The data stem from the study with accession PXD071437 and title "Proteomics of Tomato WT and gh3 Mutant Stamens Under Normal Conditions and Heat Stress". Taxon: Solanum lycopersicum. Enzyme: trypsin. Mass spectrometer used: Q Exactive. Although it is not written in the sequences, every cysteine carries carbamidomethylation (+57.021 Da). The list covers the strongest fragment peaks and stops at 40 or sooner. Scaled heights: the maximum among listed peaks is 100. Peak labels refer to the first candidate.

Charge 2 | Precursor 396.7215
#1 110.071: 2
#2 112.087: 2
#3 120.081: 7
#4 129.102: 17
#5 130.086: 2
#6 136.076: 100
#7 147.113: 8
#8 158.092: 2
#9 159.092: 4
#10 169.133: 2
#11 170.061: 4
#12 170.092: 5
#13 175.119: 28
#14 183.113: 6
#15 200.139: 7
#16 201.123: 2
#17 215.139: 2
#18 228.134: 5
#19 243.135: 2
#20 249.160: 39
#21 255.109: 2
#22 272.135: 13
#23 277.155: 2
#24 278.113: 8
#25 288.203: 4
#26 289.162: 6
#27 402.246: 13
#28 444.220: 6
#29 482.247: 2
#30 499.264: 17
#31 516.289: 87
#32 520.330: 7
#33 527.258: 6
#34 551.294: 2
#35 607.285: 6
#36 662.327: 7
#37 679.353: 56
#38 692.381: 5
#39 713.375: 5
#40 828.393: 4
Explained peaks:
mz,ion
112.087,immonium R-NH3
136.076,immonium Y
158.092,y1-NH3
175.119,y1
200.139,internal-NL-CO
228.134,internal-NL
249.160,a2
272.135,y3-NH3
277.155,b2
278.113,internal-YN
289.162,y3
402.246,y4
499.264,y5-NH3
516.289,y5
662.327,y6-NH3
679.353,y6
Assignment: LYNLGGR
Confidence in the match: 99%
Could also be: none close
Mods: none
Monoisotopic mass: 791.4290 Da
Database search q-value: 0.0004
Observed mass: 791.428 Da
Order not fixed by the main ion series: none